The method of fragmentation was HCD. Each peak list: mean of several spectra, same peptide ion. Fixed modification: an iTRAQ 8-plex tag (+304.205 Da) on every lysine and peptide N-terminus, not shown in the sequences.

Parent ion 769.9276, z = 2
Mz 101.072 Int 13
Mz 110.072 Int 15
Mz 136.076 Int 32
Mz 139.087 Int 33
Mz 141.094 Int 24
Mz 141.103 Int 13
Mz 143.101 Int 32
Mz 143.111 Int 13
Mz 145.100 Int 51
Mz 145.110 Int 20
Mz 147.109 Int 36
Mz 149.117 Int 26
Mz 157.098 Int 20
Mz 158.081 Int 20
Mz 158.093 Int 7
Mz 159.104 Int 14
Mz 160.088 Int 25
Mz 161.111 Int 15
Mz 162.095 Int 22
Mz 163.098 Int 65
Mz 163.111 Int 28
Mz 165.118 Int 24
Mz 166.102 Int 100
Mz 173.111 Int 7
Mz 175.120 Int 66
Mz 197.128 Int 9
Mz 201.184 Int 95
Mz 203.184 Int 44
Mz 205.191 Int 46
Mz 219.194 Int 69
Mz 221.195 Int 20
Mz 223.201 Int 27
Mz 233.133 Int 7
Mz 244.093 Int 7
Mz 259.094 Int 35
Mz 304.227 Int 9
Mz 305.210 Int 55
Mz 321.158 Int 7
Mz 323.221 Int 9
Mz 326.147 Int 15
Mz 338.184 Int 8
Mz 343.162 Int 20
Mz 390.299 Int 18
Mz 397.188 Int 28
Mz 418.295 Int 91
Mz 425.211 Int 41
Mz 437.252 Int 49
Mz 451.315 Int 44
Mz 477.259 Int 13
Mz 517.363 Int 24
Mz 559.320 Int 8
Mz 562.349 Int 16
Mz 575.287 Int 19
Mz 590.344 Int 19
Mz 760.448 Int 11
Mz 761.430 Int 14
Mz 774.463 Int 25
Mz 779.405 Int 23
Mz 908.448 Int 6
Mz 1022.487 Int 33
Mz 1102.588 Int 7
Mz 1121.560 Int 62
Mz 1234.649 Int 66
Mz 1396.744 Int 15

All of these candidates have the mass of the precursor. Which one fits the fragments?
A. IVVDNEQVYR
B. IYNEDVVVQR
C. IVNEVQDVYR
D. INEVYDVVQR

Answer: C (IVNEVQDVYR).

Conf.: secure, 99%
What each peak is: 175.120 = y1, 338.184 = y2, 437.252 = y3, 779.405 = y6, 908.448 = y7, 1022.487 = y8, 1121.560 = y9, 418.295 = b1, 517.363 = b2, 760.448 = b4, 1102.588 = b7, 158.093 = y1-NH3, 321.158 = y2-NH3, 390.299 = a1, 761.430 = precursor-NH3^2, 343.162 = int(VNE), 101.072 = imm. Q, 136.076 = imm. Y, 305.210 = whole tag